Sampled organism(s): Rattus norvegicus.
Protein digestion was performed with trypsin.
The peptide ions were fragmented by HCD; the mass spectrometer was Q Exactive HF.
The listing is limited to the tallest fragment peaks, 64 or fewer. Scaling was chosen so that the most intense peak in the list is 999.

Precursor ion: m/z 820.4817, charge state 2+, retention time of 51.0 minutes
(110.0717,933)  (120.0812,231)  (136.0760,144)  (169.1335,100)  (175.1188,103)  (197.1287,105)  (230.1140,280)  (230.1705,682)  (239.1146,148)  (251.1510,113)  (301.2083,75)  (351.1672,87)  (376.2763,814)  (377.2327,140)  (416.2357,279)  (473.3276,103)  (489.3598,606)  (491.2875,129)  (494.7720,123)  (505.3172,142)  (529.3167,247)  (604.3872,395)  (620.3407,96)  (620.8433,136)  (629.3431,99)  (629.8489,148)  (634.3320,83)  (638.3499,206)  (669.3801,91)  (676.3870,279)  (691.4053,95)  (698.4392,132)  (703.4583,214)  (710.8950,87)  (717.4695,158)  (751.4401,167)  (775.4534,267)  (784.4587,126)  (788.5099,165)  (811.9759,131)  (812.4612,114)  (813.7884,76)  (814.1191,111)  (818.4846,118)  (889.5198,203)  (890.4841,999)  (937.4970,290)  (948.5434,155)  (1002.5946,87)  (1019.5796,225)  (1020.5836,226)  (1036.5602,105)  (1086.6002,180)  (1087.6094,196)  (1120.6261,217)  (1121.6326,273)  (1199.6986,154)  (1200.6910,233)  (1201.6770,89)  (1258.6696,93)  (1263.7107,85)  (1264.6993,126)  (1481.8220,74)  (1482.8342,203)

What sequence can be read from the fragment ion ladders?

The precursor appears at m/z 820.4817 with charge 2+; its neutral mass is 1638.949 Da.

The y series goes from the C-terminus, and its starting value is water plus a proton (19.018):
y1 376.2763: +357.2585 = K(+229.16)
y2 505.3172: +129.0409 = E
y3 604.3872: +99.0700 = V
y4 703.4583: +99.0711 = V
y5 818.4846: +115.0263 = D
y6 889.5198: +71.0352 = A
y7 1002.5946: +113.0748 = L/I
y9 1263.7107: +261.1161 = a gap, perhaps F + N
Remaining mass between the last y ion and MH+: 376.25 = F with the terminal +229.16

b series (read from the N-terminus; start 1.007, a proton):
b1 377.2327: +376.2254 = F with the terminal +229.16
b2 491.2875: +114.0548 = N
b3 638.3499: +147.0624 = F
b4 751.4401: +113.0902 = L/I
b6 937.4970: +186.0569 = a gap, perhaps A + D, or E + G
b7 1036.5602: +99.0632 = V
Step from the final b ion to the whole peptide (MH+ - H2O): 585.39 = a gap, left open

The assignment is [TMT6plex]-FNFIADVVEK[TMT6plex], and calculation gives its mass as 1638.939 Da. Note that the steps do not separate L from I.

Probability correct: 99%
Annotation:
mz,ion
120.08,Imm-F
230.17,whole tag
376.28,y1
377.23,b1
491.29,b2
505.32,y2
604.39,y3
620.34,b3-H2O
638.35,b3
703.46,y4
751.44,b4
811.98,precursor-NH3^2
818.48,y5
889.52,y6
937.50,b6
1002.59,y7
1036.56,b7
1263.71,y9
1264.70,b9
Another precursor seems to contribute: [TMT6plex]-ADIFVDPVLHTAC[Carbamidomethyl]ALDIK[TMT6plex] (3+, m/z 819.46): b2 416.24, y2 489.36, b3 529.32, b4 676.39, y4 717.47, b5 775.45, y5 788.51, b6 890.48, y6 948.54, y7 1019.58, b8 1086.60, y8 1120.63